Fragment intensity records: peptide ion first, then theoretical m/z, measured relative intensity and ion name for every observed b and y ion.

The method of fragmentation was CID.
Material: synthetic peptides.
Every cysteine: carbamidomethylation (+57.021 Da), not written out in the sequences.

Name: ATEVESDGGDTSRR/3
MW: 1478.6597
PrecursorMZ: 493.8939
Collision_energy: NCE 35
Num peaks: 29
166.114 1 y2^2
173.092 11 b2
175.119 1 y1
260.154 2 y4^2
302.135 6 b3
317.667 1 y5^2
331.220 1 y2
346.178 1 y6^2
374.688 12 y7^2
401.203 8 b4
418.252 1 y3
432.202 9 y8^2
475.718 23 y9^2
519.300 1 y4
530.246 3 b5
540.239 46 y10^2
589.773 51 y11^2
617.278 2 b6
634.327 1 y5
654.295 100 y12^2
704.819 7 y13^2
732.305 1 b7
748.370 1 y7
789.326 1 b8
846.348 1 b9
863.397 1 y8
950.429 1 y9
961.375 1 b10
1062.422 1 b11

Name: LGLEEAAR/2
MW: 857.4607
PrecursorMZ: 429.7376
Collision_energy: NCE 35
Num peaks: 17
171.113 15 b2
175.119 6 y1
223.622 1 y4^2
246.156 11 y2
284.197 18 b3
288.143 1 y5^2
317.193 26 y3
344.685 70 y6^2
373.196 3 y7^2
413.239 20 b4
446.236 80 y4
542.282 7 b5
575.278 100 y5
613.319 4 b6
684.356 4 b7
688.362 45 y6
745.384 53 y7

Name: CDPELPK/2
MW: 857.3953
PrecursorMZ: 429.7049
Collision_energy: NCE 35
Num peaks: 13
147.113 9 y1
244.166 17 y2
276.065 41 b2
292.176 8 y5^2
349.690 1 y6^2
357.250 34 y3
373.118 3 b3
486.292 3 y4
502.160 8 b4
583.345 100 y5
615.244 15 b5
698.372 3 y6
712.297 29 b6

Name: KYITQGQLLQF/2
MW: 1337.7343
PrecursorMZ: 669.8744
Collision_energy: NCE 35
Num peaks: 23
292.166 3 b2
294.145 29 y2
346.192 1 b6^2
405.250 36 b3
407.229 12 y3
410.222 2 b7^2
466.764 11 b8^2
506.297 21 b4
520.313 10 y4
523.306 23 b9^2
587.335 100 b10^2
634.356 28 b5
648.372 6 y5
691.377 12 b6
705.393 13 y6
819.436 27 b7
833.452 9 y7
932.520 48 b8
934.499 40 y8
1045.604 97 b9
1047.583 4 y9
1173.663 6 b10
1210.647 1 y10

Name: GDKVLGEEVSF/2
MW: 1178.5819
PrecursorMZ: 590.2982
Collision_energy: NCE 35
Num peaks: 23
166.086 2 y1
173.056 1 b2
253.118 55 y2
301.151 3 b3
350.187 1 b7^2
352.187 7 y3
400.219 24 b4
464.243 5 b9^2
481.229 62 y4
504.274 3 y9^2
507.759 22 b10^2
513.303 100 b5
561.787 1 y10^2
570.325 9 b6
610.272 4 y5
667.293 71 y6
699.367 95 b7
780.377 27 y7
828.410 17 b8
879.446 7 y8
927.478 75 b9
1007.541 1 y9
1014.510 33 b10

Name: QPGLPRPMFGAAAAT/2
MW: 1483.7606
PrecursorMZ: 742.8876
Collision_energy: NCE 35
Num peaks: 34
226.119 1 b2
262.140 1 y3
283.140 1 b3
333.177 4 y4
396.224 6 b4
439.239 1 b8^2
461.235 3 y6
493.277 1 b5
541.284 1 b10^2
545.279 6 y11^2
576.803 2 b11^2
601.821 1 y12^2
608.304 6 y7
612.321 10 b12^2
630.332 6 y13^2
647.840 45 b13^2
649.378 6 b6
678.858 4 y14^2
683.358 100 b14^2
739.344 1 y8
746.431 1 b7
836.397 13 y9
877.471 3 b8
992.498 2 y10
1024.540 3 b9
1081.561 1 b10
1089.551 36 y11
1152.598 3 b11
1202.635 1 y12
1223.635 2 b12
1259.656 7 y13
1294.672 1 b13
1356.709 1 y14
1365.710 1 b14

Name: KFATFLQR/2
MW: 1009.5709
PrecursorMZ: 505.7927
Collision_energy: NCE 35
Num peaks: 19
175.119 4 y1
276.171 6 b2
282.169 1 y4^2
298.166 1 b5^2
303.178 3 y2
332.692 1 y5^2
347.208 3 b3
354.708 1 b6^2
368.211 1 y6^2
416.262 8 y3
441.745 4 y7^2
448.255 3 b4
563.330 12 y4
595.324 3 b5
664.378 20 y5
708.408 3 b6
735.415 69 y6
836.466 4 b7
882.483 100 y7

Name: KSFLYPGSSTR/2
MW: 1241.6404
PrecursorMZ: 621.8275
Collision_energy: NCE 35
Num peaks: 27
175.119 1 y1
216.134 2 b2
254.130 1 y5^2
276.167 1 y2
302.656 1 y6^2
320.179 1 b5^2
363.199 2 y3
363.203 2 b3
384.188 1 y7^2
397.216 1 b7^2
450.231 1 y4
476.287 8 b4
484.248 1 b9^2
507.252 3 y5
514.264 1 y9^2
557.780 1 y10^2
604.305 100 y6
639.350 22 b5
736.403 1 b6
767.368 49 y7
793.424 1 b7
880.452 18 y8
880.456 18 b8
967.488 1 b9
1027.521 20 y9
1068.536 2 b10
1114.553 35 y10

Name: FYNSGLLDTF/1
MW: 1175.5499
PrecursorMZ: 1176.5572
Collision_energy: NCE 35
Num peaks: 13
425.182 3 b3
495.245 2 y4
512.214 4 b4
569.235 5 b5
608.329 6 y5
665.350 52 y6
682.320 37 b6
752.383 17 y7
795.404 46 b7
866.425 29 y8
910.430 87 b8
1011.478 100 b9
1029.489 6 y9

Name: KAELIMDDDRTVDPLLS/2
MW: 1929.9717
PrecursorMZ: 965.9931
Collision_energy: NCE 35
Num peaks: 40
329.182 1 b3
332.218 1 y3
429.271 12 y4
442.266 2 b4
508.275 1 y9^2
544.298 1 y5
555.350 5 b5
565.788 1 y10^2
594.290 1 b10^2
623.302 1 y11^2
643.366 1 y6
644.814 1 b11^2
686.391 3 b6
694.348 1 b12^2
744.414 1 y7
745.364 1 y13^2
751.861 24 b13^2
800.388 3 b14^2
801.417 8 b7
856.930 33 b15^2
866.427 1 y15^2
900.515 7 y8
901.946 3 y16^2
913.472 100 b16^2
916.444 8 b8
1015.542 7 y9
1031.471 5 b9
1130.569 9 y10
1187.573 1 b10
1245.596 5 y11
1288.620 1 b11
1376.636 13 y12
1387.689 10 b12
1489.720 4 y13
1502.716 47 b13
1599.768 1 b14
1602.804 2 y14
1712.852 1 b15
1731.847 1 y15
1802.884 1 y16

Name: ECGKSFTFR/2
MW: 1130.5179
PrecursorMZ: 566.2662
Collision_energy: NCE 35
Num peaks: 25
175.119 5 y1
238.102 1 b4^2
281.618 1 b5^2
285.655 1 y4^2
290.081 9 b2
322.187 5 y2
329.171 4 y5^2
347.102 4 b3
355.152 1 b6^2
393.219 2 y6^2
405.676 1 b7^2
421.730 17 y7^2
423.235 23 y3
475.197 2 b4
479.210 2 b8^2
501.745 100 y8^2
562.229 1 b5
570.303 7 y4
657.336 73 y5
709.297 2 b6
785.430 6 y6
810.345 1 b7
842.452 39 y7
957.413 6 b8
1002.483 6 y8